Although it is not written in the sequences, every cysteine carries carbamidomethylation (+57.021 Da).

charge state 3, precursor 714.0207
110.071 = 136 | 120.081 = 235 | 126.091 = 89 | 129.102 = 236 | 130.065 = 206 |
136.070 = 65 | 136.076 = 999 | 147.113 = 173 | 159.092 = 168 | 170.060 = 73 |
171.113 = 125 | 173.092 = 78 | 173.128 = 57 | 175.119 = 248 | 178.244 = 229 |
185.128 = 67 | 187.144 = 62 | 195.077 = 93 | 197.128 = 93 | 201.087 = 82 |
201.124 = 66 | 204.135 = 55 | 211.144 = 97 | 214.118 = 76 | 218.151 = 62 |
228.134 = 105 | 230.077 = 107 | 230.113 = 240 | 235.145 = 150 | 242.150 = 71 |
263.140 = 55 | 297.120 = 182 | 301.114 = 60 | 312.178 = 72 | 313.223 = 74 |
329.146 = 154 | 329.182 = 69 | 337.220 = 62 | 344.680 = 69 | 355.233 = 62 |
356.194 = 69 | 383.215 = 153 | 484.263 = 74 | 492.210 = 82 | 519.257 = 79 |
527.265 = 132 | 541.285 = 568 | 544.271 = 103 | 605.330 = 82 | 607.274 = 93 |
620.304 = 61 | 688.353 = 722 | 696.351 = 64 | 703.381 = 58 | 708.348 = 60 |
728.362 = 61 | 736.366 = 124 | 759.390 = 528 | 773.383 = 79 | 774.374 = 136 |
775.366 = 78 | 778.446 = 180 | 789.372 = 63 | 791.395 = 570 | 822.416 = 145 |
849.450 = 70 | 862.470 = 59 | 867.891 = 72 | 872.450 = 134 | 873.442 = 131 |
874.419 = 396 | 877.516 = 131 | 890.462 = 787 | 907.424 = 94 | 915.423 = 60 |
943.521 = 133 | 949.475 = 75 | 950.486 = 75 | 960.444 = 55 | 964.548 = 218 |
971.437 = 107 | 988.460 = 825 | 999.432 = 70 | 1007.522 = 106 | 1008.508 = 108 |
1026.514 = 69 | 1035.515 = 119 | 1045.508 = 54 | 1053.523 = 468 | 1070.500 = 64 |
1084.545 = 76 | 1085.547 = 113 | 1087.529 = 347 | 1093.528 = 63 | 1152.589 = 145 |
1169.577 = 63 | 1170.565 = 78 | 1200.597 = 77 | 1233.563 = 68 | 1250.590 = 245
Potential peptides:
- (ac)-KLASYADVYVNDAFGTAHR (70%)
Measured neutral mass: 2139.040 Da
Interpreted peaks: 175.119: y1, 312.178: y2, 383.215: y3, 484.263: y4, 541.285: y5, 688.353: y6, 344.680: y6 2+, 759.390: y7, 874.419: y8, 988.460: y9, 1087.529: y10, 544.271: y10 2+, 1250.590: y11, 171.113: b1, 355.233: b3, 605.330: b5, 791.395: b7, 890.462: b8, 1053.523: b9, 527.265: b9 2+, 1152.589: b10, 971.437: y9-NH3, 1070.500: y10-NH3, 1233.563: y11-NH3, 337.220: b3-H2O, 773.383: b7-H2O, 774.374: b7-NH3, 872.450: b8-H2O, 873.442: b8-NH3, 1035.515: b9-H2O, 862.470: a8, 708.348: parent-NH3 3+, 173.092: internal-TA, 185.128: internal-LA, 214.118: internal-VN, 230.077: internal-ND, 230.113: internal-GTA, 235.145: internal-VY-CO, 263.140: internal-VY, 301.114: internal-NDA, 329.146: internal-VND, 492.210: internal-YVND, 110.071: imm H, 120.081: imm F, 136.076: imm Y

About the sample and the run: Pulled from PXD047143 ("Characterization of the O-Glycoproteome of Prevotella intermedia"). The sample was taken from Prevotella intermedia ATCC 25611 = DSM 20706. Sample details: strain: ATCC 25611. Peptides were produced with trypsin as the protease. Run on Orbitrap Fusion Lumos, fragmented with HCD.